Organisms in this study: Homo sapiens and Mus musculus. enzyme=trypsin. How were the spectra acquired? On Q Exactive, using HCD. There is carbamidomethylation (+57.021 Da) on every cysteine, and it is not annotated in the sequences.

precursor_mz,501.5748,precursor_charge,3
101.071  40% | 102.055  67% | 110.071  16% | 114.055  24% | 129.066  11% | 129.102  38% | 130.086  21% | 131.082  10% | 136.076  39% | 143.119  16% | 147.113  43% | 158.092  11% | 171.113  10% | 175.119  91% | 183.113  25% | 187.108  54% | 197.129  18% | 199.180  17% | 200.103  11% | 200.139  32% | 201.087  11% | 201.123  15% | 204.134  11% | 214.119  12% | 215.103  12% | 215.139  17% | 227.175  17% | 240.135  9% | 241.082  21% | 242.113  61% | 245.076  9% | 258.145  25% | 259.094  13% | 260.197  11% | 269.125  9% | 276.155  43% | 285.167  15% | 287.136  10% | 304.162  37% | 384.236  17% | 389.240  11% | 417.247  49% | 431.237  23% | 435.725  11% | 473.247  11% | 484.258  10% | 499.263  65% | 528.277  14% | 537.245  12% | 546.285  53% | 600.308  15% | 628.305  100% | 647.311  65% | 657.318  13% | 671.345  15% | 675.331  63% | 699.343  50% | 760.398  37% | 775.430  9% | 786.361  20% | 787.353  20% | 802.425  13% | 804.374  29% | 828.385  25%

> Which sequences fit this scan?
RQVDEAEEEIER (99%)

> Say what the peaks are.
175.119 y1
304.162 y2
417.247 y3
546.285 y4
675.331 y5
804.374 y6
285.167 b2
384.236 b3
499.263 b4
628.305 b5
699.343 b6
828.385 b7
158.092 y1-NH3
287.136 y2-NH3
528.277 y4-H2O
657.318 y5-H2O
786.361 y6-H2O
787.353 y6-NH3
600.308 a5
671.345 a6
187.108 VD-CO internal
201.087 EA internal
215.103 VD internal
241.082 EE-H2O internal
245.076 DE internal
259.094 EE internal
101.071 imm Q
102.055 imm E